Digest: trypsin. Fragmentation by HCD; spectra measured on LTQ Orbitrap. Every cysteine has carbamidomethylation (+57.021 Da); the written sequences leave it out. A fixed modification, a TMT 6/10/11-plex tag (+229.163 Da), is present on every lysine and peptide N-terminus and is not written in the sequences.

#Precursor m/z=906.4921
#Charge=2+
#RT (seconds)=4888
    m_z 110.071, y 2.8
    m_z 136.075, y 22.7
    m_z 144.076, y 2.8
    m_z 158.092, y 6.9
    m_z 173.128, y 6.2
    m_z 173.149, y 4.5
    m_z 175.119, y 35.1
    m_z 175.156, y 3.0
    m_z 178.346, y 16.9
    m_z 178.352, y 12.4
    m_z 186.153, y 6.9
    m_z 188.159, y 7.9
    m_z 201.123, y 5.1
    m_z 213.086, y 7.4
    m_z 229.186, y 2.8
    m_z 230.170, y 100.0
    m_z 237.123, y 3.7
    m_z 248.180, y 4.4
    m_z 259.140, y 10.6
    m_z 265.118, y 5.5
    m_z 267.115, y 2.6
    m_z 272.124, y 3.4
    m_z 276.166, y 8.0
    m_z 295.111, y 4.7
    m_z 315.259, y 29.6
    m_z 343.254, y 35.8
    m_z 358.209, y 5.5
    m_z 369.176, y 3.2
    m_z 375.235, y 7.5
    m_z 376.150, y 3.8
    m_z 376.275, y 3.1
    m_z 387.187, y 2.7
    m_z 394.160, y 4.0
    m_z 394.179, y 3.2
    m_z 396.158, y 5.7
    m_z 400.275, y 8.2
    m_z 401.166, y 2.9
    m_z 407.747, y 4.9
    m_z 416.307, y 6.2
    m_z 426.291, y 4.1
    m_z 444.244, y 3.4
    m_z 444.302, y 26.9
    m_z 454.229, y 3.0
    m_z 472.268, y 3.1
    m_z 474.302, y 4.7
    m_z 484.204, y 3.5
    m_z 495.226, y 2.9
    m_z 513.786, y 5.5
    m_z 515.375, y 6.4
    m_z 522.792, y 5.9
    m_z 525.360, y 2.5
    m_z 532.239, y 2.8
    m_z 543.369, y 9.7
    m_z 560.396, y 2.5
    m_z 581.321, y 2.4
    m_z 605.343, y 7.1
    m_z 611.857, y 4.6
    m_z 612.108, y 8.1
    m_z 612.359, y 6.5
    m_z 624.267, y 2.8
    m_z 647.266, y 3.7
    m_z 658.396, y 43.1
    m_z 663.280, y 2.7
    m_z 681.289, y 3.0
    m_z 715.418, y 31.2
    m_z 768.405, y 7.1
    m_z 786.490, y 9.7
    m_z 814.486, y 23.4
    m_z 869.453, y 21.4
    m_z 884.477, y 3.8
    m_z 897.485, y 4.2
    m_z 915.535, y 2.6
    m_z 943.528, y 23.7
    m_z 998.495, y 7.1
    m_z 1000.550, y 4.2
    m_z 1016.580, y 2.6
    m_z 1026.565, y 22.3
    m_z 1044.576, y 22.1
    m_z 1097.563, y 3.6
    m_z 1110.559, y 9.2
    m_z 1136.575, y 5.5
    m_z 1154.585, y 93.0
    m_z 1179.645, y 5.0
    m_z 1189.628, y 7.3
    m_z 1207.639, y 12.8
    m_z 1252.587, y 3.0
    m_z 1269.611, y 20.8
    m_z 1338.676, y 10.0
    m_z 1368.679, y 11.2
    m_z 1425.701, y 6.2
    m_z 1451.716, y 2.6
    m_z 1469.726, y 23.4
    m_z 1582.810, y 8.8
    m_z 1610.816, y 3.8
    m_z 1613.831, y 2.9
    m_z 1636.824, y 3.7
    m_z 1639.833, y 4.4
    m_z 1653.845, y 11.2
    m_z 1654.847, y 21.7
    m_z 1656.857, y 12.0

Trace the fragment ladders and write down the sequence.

The 2+ precursor ion, m/z 906.4921, has neutral mass 1810.970 Da.

y series, C-terminal end first, starting from the mass of water plus a proton (19.018):
y1 175.119: +156.101 = R
y2 276.166: +101.047 = T
y3 375.235: +99.069 = V
y4 474.302: +99.067 = V
y5 605.343: +131.041 = M
y6 768.405: +163.062 = Y
y7 869.453: +101.048 = T
y8 998.495: +129.042 = E
y9 1097.563: +99.068 = V
y10 1154.585: +57.022 = G
y11 1269.611: +115.026 = D
y12 1368.679: +99.068 = V
y13 1469.726: +101.047 = T
From the end of the y ladder to the whole peptide (MH+): 342.25 = L/I with the terminal +229.16

The b ions, taken from the N-terminus, build up from a proton (1.007):
b1 343.254: +342.247 = L/I with the terminal +229.16
b2 444.302: +101.048 = T
b3 543.369: +99.067 = V
b4 658.396: +115.027 = D
b5 715.418: +57.022 = G
b6 814.486: +99.068 = V
b7 943.528: +129.042 = E
b8 1044.576: +101.048 = T
b9 1207.639: +163.063 = Y
b10 1338.676: +131.037 = M

The assignment is LTVDGVETYMVVTR, and calculation gives its mass as 1810.970 Da. Caveat: nothing in these steps tells L from I.

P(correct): 0.99
Peak assignments: 230.170 [cleaved tag]; 1154.585 [y10]; 658.396 [b4]; 343.254 [b1]; 175.119 [y1]; 715.418 [b5]; 315.259 [a1]; 444.302 [b2]; 943.528 [b7]; 814.486 [b6]; 1469.726 [y13]; 136.075 [immonium Y]; 1026.565 [b8-H2O]; 1044.576 [b8]; 869.453 [y7]; 1269.611 [y11]; 1207.639 [b9]; 1368.679 [y12]; 259.140 [y2-NH3]; 1338.676 [b10]; 543.369 [b3]; 786.490 [a6]; 276.166 [y2]; 375.235 [y3]; 1189.628 [b9-H2O]; 998.495 [y8]; 605.343 [y5]; 768.405 [y6]; 158.092 [y1-NH3]; 515.375 [a3]; 416.307 [a2]; 173.128 [internal TV-CO]; 396.158 [internal TYM]; 358.209 [y3-NH3]; 265.118 [internal TY]; 1136.575 [y10-H2O]; 201.123 [internal TV]; 1179.645 [a9]; 474.302 [y4]; 295.111 [internal YM]; 897.485 [prec-H2O(2+)]; 426.291 [b2-H2O]; 394.160 [internal ETY]; 376.150 [internal ETY-H2O]; 237.123 [internal TY-CO]; 1097.563 [y9]; 272.124 [internal VDG]; 394.179 [internal YMV]; 1252.587 [y11-NH3]; 495.226 [internal TYMV]; 401.166 [internal DGVE]; 387.187 [internal GVET]; 915.535 [a7]; 1451.716 [y13-H2O]; 267.115 [internal YM-CO]; 1016.580 [a8]; 525.360 [b3-H2O]